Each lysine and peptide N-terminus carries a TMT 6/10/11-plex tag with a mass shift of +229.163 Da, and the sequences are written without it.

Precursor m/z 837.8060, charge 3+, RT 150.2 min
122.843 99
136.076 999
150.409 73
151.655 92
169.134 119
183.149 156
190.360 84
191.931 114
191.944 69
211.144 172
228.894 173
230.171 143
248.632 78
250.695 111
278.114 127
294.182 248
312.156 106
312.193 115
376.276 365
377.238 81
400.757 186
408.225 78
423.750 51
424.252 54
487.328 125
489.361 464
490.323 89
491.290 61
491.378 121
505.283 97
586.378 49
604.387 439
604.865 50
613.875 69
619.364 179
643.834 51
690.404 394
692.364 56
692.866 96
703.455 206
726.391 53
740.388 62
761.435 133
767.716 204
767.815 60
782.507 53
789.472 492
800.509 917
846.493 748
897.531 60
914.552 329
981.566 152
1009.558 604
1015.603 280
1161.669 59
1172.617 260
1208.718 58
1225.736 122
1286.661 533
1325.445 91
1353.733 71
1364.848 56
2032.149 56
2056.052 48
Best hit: FIEAVGYYNPLTNPVDLK
P(correct): 0.99
PTMs: only the fixed ones; Elemental formula: C113[13C]8H185N23[15N]2O32; Monoisotopic mass: 2510.3827 Da; Precursor error: +5.4 ppm; Bond coverage: 16 of 17; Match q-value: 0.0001; From protein: Small ribosomal subunit protein bS16 (rpsP, A0A0D6UCL0); Organism: Lacticaseibacillus rhamnosus; Residues the ladder does not order: P10-L11
Peak labels:
122.843 99 ?
136.076 999 Y immonium
150.409 73 ?
151.655 92 ?
169.134 119 ?
183.149 156 int(PL-CO)
190.360 84 ?
191.931 114 ?
191.944 69 ?
211.144 172 int(PL)
228.894 173 ?
230.171 143 whole tag
248.632 78 ?
250.695 111 ?
278.114 127 int(YN)
294.182 248 y3-NH3(2+)
312.156 106 int(PVD)
312.193 115 int(PLT)
376.276 365 y1
377.238 81 b1
400.757 186 y5(2+)
408.225 78 ?
423.750 51 ?
424.252 54 ?
487.328 125 ?
489.361 464 y2
490.323 89 b2
491.290 61 ?
491.378 121 ?
505.283 97 ?
586.378 49 y3-H2O
604.387 439 y3
604.865 50 ?
613.875 69 ?
619.364 179 b3
643.834 51 ?
690.404 394 b4
692.364 56 ?
692.866 96 ?
703.455 206 y4
726.391 53 ?
740.388 62 ?
761.435 133 ?
767.716 204 ?
767.815 60 ?
782.507 53 ?
789.472 492 b5
800.509 917 y5
846.493 748 b6
897.531 60 y6-NH3
914.552 329 y6
981.566 152 a7
1009.558 604 b7
1015.603 280 y7
1161.669 59 ?
1172.617 260 b8
1208.718 58 y9-NH3
1225.736 122 y9
1286.661 533 b9
1325.445 91 ?
1353.733 71 ?
1364.848 56 ?
2032.149 56 ?
2056.052 48 ?

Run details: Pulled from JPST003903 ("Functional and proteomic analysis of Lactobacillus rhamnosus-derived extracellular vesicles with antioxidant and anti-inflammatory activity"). The biological material was derived from Lacticaseibacillus rhamnosus. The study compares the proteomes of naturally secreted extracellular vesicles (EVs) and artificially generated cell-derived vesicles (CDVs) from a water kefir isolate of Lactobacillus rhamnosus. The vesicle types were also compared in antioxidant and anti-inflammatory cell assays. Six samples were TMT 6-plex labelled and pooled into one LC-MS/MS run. Sample details: strain: BS-Pro-8 (KCTC 15876BP); material: bacterial vesicles (extracellular vesicles and cell-derived vesicles, pooled); method: TMT 6-plex, nano-LC C18, Orbitrap Exploris 480; tmt channels: extracellular vesicles and cell-derived vesicles. Proteins were subjected to digestion with trypsin. Peptide fragmentation: HCD.